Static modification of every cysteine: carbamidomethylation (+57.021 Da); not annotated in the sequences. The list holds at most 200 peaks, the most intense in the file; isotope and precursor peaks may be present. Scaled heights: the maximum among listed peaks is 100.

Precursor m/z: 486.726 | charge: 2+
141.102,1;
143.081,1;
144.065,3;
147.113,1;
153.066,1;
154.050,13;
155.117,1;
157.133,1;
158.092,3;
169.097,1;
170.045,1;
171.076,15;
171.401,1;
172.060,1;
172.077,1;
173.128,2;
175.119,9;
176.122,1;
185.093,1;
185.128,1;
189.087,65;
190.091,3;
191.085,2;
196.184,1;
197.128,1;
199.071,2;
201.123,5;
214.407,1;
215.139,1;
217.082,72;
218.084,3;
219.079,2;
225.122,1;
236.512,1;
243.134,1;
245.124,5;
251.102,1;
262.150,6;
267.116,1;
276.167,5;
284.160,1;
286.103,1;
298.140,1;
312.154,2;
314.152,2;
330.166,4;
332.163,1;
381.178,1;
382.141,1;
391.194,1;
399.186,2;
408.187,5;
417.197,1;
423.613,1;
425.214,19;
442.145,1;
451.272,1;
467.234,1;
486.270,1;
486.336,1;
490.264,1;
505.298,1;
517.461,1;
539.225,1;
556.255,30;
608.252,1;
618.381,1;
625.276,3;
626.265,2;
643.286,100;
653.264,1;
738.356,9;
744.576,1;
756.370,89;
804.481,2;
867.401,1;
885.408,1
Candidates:
1. SELSMYSR (99%)
Chemical formula: C40H65N11O15S | Monoisotopic mass: 971.4382 Da | Share of listed intensity explained: 88% | Cleavages seen: 7 of 7 | Protein match: DNA repair protein brc-2 (brc-2, G5EG86) | Protein positions: 292-299 | Species: Caenorhabditis elegans
Fragment annotation:
m/z 158.092: y1-17
m/z 173.128: internal LS-28
m/z 175.119: y1
m/z 176.122: y1 M+1
m/z 189.087: a2
m/z 190.091: a2 M+1
m/z 191.085: internal SM-28
m/z 199.071: b2-18
m/z 201.123: internal LS
m/z 215.139: internal EL-28
m/z 217.082: b2
m/z 218.084: b2 M+1
m/z 219.079: internal SM
m/z 225.122: internal EL-18
m/z 243.134: internal EL
m/z 245.124: y2-17
m/z 251.102: internal YS
m/z 262.150: y2
m/z 312.154: b3-18
m/z 314.152: internal LSM-18
m/z 330.166: b3
m/z 332.163: internal LSM
m/z 382.141: internal SMY
m/z 399.186: b4-18
m/z 408.187: y3-17
m/z 417.197: b4
m/z 425.214: y3
m/z 539.225: y4-17
m/z 556.255: y4
m/z 625.276: y5-18
m/z 626.265: y5-17
m/z 643.286: y5
m/z 738.356: y6-18
m/z 756.370: y6
m/z 867.401: y7-18
m/z 885.408: y7

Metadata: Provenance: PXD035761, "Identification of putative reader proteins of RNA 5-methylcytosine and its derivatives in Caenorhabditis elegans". The biological source of the sample is Caenorhabditis elegans. Conditions of this sample: material: whole worm lysate, RNA bait pulldown; time: gravid adult; medium: NGM plates with E. coli HB101. enzyme=trypsin. The instrument was Q Exactive. Processing: isotope clusters collapsed and converted to charge 1; other peaks left as measured.